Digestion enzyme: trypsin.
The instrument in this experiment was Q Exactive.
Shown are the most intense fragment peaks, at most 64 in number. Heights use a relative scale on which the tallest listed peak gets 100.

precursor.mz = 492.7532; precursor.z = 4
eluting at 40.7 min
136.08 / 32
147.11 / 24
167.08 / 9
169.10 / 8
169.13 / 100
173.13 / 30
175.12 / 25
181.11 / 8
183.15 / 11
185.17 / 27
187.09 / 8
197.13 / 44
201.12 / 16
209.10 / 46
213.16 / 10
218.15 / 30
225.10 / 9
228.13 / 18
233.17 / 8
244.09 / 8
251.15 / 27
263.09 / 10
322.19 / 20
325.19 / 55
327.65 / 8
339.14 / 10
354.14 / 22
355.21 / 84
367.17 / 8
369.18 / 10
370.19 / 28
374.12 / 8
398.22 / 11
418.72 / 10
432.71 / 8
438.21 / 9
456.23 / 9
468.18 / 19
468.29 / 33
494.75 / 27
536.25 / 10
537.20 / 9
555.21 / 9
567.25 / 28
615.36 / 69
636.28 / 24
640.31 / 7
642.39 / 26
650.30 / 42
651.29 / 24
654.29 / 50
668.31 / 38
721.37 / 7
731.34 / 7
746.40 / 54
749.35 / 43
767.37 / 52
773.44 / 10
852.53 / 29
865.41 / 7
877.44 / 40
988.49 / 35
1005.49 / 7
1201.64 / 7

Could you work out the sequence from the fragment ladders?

Given a precursor m/z of 492.7532 and a charge of 4+, the neutral mass equals 1966.984 Da.

y ladder, read from the C-terminal end, beginning with water plus a proton (19.018):
y1 147.11: +128.09 = K
y2 218.15: +71.04 = A
y3 355.21: +137.06 = H
y4 468.29: +113.08 = L/I
y5 615.36: +147.07 = F
y6 746.40: +131.04 = M
y7 877.44: +131.04 = M
y8 1005.49: +128.05 = Q
From: last y ion; to: whole peptide (MH+); difference: 962.50 = an unassigned stretch

The b series goes from the N-terminus, and its starting value is a proton (1.007):
b(n) 438.21: +437.20 = an unassigned stretch
b(n) 567.25: +129.04 = E
b(n) 654.29: +87.04 = S
b(n) 767.37: +113.08 = L/I

From b 767.37, y 1005.49 and the neutral mass: 196.14 = a gap consistent with P + V

These steps get as far as {437.20}ESL{196.14}QMMFLHAK, leaving the gaps open. Leu and Ile weigh the same, so both are written L.

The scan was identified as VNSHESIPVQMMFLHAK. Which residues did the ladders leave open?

437.20: VNSH, 437.202 by calculation
196.14: PV, 196.121 by calculation
Its calculated mass is 1966.976 Da, and the precursor gives 1966.984.

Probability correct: 0.99
Assigned peaks: 169.13 int PV-CO, 355.21 y_3, 615.36 y_5, 325.19 int PVQ, 746.40 y_6, 767.37 b_7, 654.29 b_6, 209.10 int HA, 197.13 int PV, 749.35 b_7-H2O, 877.44 y_7, 668.31 b_12-H2O²⁺, 988.49 y_8-NH3, 468.29 y_4, 218.15 y_2, 567.25 b_5, 494.75 y_8-NH3²⁺, 251.15 int LH, 636.28 b_6-H2O, 147.11 y_1, 354.14 int SHE, 322.19 int LHA, 468.18 int NSHE, 228.13 int VQ, 201.12 y_2-NH3, 398.22 int FLH, 263.09 int MM, 339.14 int NSH, 456.23 int PVQM, 225.10 int SH, 438.21 b_4, 432.71 b_8²⁺, 327.65 b_6²⁺, 181.11 int HA-CO, 1201.64 y_10, 1005.49 y_8